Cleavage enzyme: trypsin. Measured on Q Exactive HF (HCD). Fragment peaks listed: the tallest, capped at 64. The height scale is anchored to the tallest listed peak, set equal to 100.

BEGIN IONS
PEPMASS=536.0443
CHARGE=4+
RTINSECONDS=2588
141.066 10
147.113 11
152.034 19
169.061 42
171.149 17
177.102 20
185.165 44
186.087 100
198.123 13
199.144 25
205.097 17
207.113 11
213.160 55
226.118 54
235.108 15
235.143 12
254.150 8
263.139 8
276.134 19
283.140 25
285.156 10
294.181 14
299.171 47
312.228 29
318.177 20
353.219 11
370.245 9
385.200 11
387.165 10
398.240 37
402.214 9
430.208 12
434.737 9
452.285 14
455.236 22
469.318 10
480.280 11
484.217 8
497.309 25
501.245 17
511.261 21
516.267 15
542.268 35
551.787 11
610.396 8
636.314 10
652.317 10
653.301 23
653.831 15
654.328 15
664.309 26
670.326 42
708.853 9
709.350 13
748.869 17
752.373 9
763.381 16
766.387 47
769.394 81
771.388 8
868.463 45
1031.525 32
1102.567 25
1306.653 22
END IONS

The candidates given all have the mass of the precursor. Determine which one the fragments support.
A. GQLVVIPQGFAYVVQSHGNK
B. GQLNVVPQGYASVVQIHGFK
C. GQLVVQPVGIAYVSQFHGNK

It is A, GQLVVIPQGFAYVVQSHGNK. Matched b and y ion counts: 22 for A, 4 for B and 7 for C.

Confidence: secure
Identified fragments: 186.09 is b2; 769.39 is y7; 213.16 is LV internal; 226.12 is PQ internal; 766.39 is y14++; 299.17 is b3; 868.46 is y8; 185.17 is LV-CO internal; 169.06 is b2-NH3; 670.33 is y6; 398.24 is b4; 542.27 is y5; 1031.53 is y9; 312.23 is LVV internal; 664.31 is PQGFAY internal; 1102.57 is y10; 199.14 is VV internal; 283.14 is PQG internal; 497.31 is b5; 653.30 is y6-NH3; 455.24 is y4; 1306.65 is y12; 511.26 is y14+++; 318.18 is y3; 177.10 is GF-CO internal; 276.13 is GFA internal; 501.25 is PQGFA internal; 171.15 is VV-CO internal; 205.10 is GF internal; 654.33 is y12++ iso1; 653.83 is y12++; 235.11 is AY internal; 516.27 is y9++; 198.12 is PQ-CO internal; 709.35 is y13-NH3++; 430.21 is PQGF internal; 235.14 is YV-CO internal; 480.28 is b5-NH3; 551.79 is y10++; 147.11 is y1; 385.20 is y7++; 207.11 is AY-CO internal; 652.32 is y6-H2O; 434.74 is y8++; 752.37 is y7-NH3; 370.25 is a4; 708.85 is y13-H2O++; 610.40 is b6; 263.14 is YV internal